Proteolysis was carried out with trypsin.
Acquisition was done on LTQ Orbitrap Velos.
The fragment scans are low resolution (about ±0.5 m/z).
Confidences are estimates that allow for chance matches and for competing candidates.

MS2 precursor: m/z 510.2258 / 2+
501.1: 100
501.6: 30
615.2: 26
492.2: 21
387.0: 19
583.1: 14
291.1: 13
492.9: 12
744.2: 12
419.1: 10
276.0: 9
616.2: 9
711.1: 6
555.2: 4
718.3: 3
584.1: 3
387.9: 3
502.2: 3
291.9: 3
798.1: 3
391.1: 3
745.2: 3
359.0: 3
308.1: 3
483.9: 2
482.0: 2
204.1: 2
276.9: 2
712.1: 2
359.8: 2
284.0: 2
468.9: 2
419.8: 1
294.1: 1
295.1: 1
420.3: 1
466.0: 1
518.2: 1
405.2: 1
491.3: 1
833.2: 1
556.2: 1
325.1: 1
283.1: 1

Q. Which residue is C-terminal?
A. Lysine, symbol K.

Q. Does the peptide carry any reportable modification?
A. Nope.

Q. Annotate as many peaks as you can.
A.
204.1,y2
291.1,y3
419.1,y4
615.2,y6
308.1,y6(2+)
718.3,y7
387.0,b4-H2O
583.1,b6-H2O
711.1,b7-H2O
798.1,b8-H2O
501.1,parent-H2O(2+)
387.9,b4-H2O iso1
584.1,b6-H2O iso1
616.2,y6 iso1

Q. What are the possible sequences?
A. EGDCPVQSGK, 0.99

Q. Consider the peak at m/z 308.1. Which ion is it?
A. The signal at m/z 308.1 corresponds to y6(2+), namely the last 6 residues (PVQSGK), charge 2+.

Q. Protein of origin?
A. Kininogen-1 (KNG1, P01042), residues 80 to 89.